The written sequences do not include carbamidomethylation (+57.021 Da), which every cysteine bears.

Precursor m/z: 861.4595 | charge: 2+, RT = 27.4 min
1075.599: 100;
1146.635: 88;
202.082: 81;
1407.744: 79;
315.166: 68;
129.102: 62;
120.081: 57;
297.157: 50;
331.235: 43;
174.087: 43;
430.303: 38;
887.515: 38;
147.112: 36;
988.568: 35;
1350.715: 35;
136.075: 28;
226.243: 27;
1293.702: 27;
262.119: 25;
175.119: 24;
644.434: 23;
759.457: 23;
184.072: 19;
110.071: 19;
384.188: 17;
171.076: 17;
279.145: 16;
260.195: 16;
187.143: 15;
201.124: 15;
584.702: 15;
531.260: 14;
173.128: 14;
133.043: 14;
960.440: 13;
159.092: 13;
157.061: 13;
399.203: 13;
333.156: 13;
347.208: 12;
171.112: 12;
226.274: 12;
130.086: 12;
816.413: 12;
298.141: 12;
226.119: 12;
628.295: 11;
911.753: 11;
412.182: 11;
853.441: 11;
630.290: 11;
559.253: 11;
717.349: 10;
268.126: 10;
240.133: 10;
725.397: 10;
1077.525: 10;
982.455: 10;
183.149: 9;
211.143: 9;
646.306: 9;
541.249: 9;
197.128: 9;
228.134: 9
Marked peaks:
m/z 147.11: y1+ +K
m/z 260.20: y2+ +L
m/z 331.24: y3+ +A
m/z 430.30: y4+ +V
m/z 644.43: y6+ +TI
m/z 759.46: y7+ +D
m/z 887.52: y8+ +Q
m/z 988.57: y9+ +T
m/z 1075.60: y10+ +S
m/z 1146.64: y11+ +A
m/z 1293.70: y12+ +F
m/z 1350.72: y13+ +G
m/z 1407.74: y14+ +G
m/z 202.08: b2+ +NS
m/z 315.17: b3+ +L
m/z 129.10: y1-H2O+
m/z 130.09: y1-NH3+
m/z 184.07: b2-H2O+
m/z 297.16: b3-H2O+
m/z 298.14: b3-NH3+
m/z 412.18: b5-NH3+
m/z 559.25: b6-NH3+
m/z 630.29: b7-NH3+
m/z 174.09: a2+
m/z 171.11: LG internal
m/z 173.13: SL-CO internal
m/z 201.12: SL internal
m/z 228.13: LGG internal
m/z 262.12: GGF internal
m/z 333.16: GGFA internal
m/z 120.08: imm F
Assignment: NSLGGFASTQDTIVALK (99%)
Calculated monoisotopic mass: 1720.8996 Da
Bonds covered: 14 of 16
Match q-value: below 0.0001

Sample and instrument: Protease for the digest: trypsin. The peptides were measured on Orbitrap Exploris 480.